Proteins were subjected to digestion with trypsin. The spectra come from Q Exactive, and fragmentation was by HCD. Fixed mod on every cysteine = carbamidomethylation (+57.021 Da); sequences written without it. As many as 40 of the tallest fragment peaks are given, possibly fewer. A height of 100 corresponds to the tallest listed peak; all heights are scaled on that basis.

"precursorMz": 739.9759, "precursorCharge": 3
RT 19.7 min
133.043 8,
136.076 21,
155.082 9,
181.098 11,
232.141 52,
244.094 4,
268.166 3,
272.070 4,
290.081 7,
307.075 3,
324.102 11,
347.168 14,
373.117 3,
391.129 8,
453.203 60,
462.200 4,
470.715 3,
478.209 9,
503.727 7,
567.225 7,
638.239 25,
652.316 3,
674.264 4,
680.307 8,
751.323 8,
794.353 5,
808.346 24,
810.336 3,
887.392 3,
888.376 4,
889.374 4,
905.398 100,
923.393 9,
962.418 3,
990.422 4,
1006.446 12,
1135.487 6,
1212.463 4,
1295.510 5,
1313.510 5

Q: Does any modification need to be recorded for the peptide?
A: Yes (deamidation on N16).

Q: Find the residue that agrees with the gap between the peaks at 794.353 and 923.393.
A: Observed 129.040, residue mass 129.043, matched to glutamate (E).

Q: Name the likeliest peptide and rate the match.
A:
1. YCKDINECETPGICMN[Deamidated]GR 99%

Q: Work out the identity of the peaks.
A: 905.398: y8, 453.203: y8^2+, 232.141: y2, 638.239: y5, 808.346: y7, 136.076: imm. Y, 347.168: y3, 1006.446: y9, 324.102: b2, 155.082: int(PG), 478.209: y4, 923.393: b7, 133.043: imm. C(cam), 680.307: b5, 751.323: y6, 391.129: int(CET), 290.081: int(EC), 503.727: y9^2+, 567.225: b4, 1135.487: y10, 1295.510: y11, 1313.510: b10, 794.353: b6, 244.094: int(NE), 889.374: y8-NH3 13C, 462.200: b7^2+, 674.264: int(PGICMN[Deamidated]), 1212.463: b9, 888.376: y8-NH3, 272.070: int(EC-H2O), 652.316: a5, 268.166: int(PGI), 373.117: int(CET-H2O)

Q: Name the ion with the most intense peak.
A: m/z 905.398 is identified as y8, representing the last 8 residues (PGICMNGR), charge 1+.